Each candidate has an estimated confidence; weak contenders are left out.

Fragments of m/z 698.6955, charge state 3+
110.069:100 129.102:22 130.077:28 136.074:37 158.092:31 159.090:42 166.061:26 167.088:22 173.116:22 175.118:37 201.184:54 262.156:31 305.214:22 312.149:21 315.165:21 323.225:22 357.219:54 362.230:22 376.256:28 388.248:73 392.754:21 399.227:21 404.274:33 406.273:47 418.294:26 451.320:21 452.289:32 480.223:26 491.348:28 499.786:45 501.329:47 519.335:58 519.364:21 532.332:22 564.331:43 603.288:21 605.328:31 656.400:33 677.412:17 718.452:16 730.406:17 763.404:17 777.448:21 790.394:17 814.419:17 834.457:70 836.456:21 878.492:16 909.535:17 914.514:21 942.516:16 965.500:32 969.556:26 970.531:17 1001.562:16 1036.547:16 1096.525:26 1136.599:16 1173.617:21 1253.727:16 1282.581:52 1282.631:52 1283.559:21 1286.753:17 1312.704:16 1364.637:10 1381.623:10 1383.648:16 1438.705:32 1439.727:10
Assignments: y1 +R = 175.118, y2 +S = 262.156, y7 = 834.457, y8 +M = 965.500, y9 +M = 1096.525, y11 +GE = 1282.581, y13 +GV = 1438.705, b2 +[iTRAQ8plex]-TI = 519.335, b3 +H = 656.400, b4^2 +G = 357.219, b7^2 +VGE = 499.786, y1-17 = 158.092, y12-17 = 1364.637, b2-18 = 501.329, a2 = 491.348, imm H = 110.069, tag ion = 305.214
Proposed peptide: [iTRAQ8plex]-TIHGVGEMMTQMVLSR (prob. 99%)
PTMs: an iTRAQ 8-plex tag on the N-terminus | Formula: C81[13C]7H152N25[15N]O26S3 | Precursor mass error: -4.4 ppm | Share of listed intensity explained: 35% | Protein: Inositol 1,4,5-trisphosphate receptor (ITPR2, A0ABI7Z502) | Position in protein: 920-935 | Organism: Felis catus | Observed mass: 2093.065 Da | Order not shown by the fragments: T1-I2, G6-E7, T10-L14

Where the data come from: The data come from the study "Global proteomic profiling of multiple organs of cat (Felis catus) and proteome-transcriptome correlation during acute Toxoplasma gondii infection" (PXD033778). The sample is from Felis catus. The proteins had been digested by trypsin. What were the spectra measured on? TripleTOF 5600.